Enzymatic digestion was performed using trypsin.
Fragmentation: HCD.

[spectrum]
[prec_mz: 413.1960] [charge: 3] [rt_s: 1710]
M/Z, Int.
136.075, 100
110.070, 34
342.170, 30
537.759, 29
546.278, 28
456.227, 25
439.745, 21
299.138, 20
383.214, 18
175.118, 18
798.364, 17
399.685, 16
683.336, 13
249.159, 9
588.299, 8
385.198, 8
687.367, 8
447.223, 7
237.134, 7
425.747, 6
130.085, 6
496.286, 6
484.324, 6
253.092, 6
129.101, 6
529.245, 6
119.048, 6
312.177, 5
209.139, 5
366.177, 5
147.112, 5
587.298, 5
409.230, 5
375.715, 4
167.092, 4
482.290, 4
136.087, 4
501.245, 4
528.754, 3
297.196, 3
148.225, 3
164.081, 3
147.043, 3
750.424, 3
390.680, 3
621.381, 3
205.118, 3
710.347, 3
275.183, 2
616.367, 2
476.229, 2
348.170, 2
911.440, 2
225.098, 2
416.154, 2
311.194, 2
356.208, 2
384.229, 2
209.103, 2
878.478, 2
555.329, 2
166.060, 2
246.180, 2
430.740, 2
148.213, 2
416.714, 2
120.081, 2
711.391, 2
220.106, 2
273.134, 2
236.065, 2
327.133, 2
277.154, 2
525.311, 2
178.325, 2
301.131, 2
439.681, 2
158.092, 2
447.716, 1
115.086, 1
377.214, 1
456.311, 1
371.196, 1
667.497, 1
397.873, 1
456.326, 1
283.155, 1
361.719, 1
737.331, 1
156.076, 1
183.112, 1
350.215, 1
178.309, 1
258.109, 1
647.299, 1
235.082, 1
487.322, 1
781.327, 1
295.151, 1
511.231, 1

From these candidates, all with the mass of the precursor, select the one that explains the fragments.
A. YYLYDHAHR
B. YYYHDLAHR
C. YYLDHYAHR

C

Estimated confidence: 0.99
Peak annotations: 136.075 is imm. Y, 110.070 is imm. H, 342.170 is y5(2+), 537.759 is y8(2+), 546.278 is y4, 456.227 is y7(2+), 299.138 is a2, 383.214 is y3, 175.118 is y1, 798.364 is y6, 399.685 is y6(2+), 683.336 is y5, 249.159 is int(YL-CO), 447.223 is y7-H2O(2+), 253.092 is int(DH), 529.245 is y4-NH3, 312.177 is y2, 366.177 is int(LDH), 528.754 is y8-H2O(2+), 390.680 is y6-H2O(2+), 911.440 is y7, 225.098 is int(DH-CO), 416.154 is int(DHY), 209.103 is int(AH), 273.134 is int(HY-CO), 327.133 is b2, 277.154 is int(YL), 301.131 is int(HY), 158.092 is y1-NH3, 447.716 is y7-NH3(2+), 295.151 is y2-NH3